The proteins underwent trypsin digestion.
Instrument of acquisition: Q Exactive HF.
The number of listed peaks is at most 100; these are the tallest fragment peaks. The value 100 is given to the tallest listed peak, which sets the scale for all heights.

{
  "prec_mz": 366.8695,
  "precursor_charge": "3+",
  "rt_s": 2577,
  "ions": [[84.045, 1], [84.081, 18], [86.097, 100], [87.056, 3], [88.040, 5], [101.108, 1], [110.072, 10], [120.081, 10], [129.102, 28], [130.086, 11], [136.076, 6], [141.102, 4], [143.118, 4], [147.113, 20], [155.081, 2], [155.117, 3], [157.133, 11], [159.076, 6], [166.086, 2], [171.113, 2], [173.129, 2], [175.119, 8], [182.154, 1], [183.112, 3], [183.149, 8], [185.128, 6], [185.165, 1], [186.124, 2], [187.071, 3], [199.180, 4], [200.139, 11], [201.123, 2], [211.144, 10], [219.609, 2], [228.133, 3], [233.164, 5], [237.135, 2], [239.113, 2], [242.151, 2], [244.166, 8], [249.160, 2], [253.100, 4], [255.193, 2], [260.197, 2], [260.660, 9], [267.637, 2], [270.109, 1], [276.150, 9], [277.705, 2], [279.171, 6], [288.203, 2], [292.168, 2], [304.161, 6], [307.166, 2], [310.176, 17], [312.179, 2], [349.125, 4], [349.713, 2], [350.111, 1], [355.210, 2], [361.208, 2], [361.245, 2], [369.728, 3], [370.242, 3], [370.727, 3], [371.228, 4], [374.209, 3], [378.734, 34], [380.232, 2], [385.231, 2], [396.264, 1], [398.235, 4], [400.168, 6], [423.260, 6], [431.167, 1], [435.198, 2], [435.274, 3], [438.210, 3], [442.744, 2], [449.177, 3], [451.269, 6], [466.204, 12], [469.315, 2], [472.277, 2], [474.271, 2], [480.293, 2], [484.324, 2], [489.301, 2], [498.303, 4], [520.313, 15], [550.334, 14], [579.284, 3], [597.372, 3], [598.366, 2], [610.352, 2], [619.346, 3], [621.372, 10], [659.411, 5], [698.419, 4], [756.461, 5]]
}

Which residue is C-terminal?
It is lysine (K).

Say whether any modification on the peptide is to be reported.
No reportable modification.

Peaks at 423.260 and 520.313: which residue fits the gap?
The gap comes to 97.053. The residue that fits is proline (P), residue mass 97.053.

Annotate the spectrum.
147.113 y1; 310.176 y2; 423.260 y3; 520.313 y4; 260.660 y4^2; 466.204 b4; 579.284 b5; 129.102 y1-H2O; 130.086 y1-NH3; 292.168 y2-H2O; 349.125 b3-H2O; 350.111 b3-NH3; 449.177 b4-NH3; 88.040 a1; 438.210 a4; 374.209 internal-PLY; 84.081 imm K-NH3; 86.097 imm L/I; 87.056 imm N; 101.108 imm K; 110.072 imm H; 136.076 imm Y

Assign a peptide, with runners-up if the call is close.
1. DNHVLPLYK 99%
Further peaks fit a co-eluting peptide: NIIPGIKVDK/3 at m/z 366.23, with 228.133 b2; 361.208 y3; 489.301 y4; 659.411 y6; 756.461 y7